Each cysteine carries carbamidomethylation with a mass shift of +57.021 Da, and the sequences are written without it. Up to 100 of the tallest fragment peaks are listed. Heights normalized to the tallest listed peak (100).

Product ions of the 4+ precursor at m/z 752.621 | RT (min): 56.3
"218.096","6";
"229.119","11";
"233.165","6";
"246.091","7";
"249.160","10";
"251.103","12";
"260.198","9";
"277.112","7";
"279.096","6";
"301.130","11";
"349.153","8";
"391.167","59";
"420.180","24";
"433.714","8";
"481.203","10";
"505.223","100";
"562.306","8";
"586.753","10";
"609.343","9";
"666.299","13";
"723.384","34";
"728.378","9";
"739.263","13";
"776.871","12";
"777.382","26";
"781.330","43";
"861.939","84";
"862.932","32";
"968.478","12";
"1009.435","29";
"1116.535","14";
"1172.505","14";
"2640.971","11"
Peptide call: HYHDLDIDYIGIWNERPFDANYIK, probability 90%
Molecular formula: C140H195N35O40
Bonds covered: 10 of 23
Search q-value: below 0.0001
Taxon: Mus musculus
Order taken from the database: H1-Y2, H3-D4, I7-D8, G11-I12, W13-E15, R16-Y22, I23-K24
Fragment matches: y(2) 260.198; y(9)++ 562.306; y(12)++ 776.871; y(14)++ 861.939; b(2) 301.130; b(4)++ 277.112; b(5) 666.299; b(6) 781.330; b(6)++ 391.167; b(8) 1009.435; b(8)++ 505.223; b(9) 1172.505; b(9)++ 586.753; b(3)-H2O 420.180; internal DL 229.119; internal DY-CO 251.103; internal DY 279.096; internal ANY 349.153; internal HDLD 481.203

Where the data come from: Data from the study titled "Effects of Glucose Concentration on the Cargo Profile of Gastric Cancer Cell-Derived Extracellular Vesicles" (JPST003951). The sample was taken from Mus musculus. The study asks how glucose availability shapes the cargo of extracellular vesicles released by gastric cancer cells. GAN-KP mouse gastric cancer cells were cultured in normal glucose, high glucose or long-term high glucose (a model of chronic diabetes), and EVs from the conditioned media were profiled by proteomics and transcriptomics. EVs isolated from conditioned media of GAN-KP cells; proteins analysed by LC-MS/MS on a Q Exactive and searched against SwissProt Mus musculus. The digesting enzyme was trypsin. Instrument of acquisition: Q Exactive.